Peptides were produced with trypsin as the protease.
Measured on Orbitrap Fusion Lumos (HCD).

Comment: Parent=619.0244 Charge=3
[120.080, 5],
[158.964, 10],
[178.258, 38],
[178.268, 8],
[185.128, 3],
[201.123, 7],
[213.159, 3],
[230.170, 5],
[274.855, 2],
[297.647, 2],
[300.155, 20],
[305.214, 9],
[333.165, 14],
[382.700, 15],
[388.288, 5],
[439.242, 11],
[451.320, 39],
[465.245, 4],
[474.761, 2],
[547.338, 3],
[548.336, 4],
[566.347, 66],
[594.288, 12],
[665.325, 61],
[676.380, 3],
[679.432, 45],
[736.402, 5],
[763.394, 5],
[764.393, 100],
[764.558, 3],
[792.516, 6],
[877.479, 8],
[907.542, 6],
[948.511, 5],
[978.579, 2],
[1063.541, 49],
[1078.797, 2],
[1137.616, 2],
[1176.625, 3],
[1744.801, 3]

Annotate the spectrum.
185.128: internal IA
213.159: internal VI
300.155: internal EAV
305.214: cleaved tag
451.320: y1
465.245: b1
548.336: y2-18
566.347: y2
594.288: b2
665.325: b3
679.432: y3
736.402: a4
764.393: b4
792.516: y4
877.479: b5
907.542: y5
948.511: b6
978.579: y6
1063.541: b7
1176.625: b8

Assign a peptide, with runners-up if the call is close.
(tmtpro)-C(cam)EAVIADILDK(tmtpro) (confident, 99%)

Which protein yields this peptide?
Peroxisomal multifunctional enzyme type 2 (Hsd17b4, P51660), residues 424 to 434.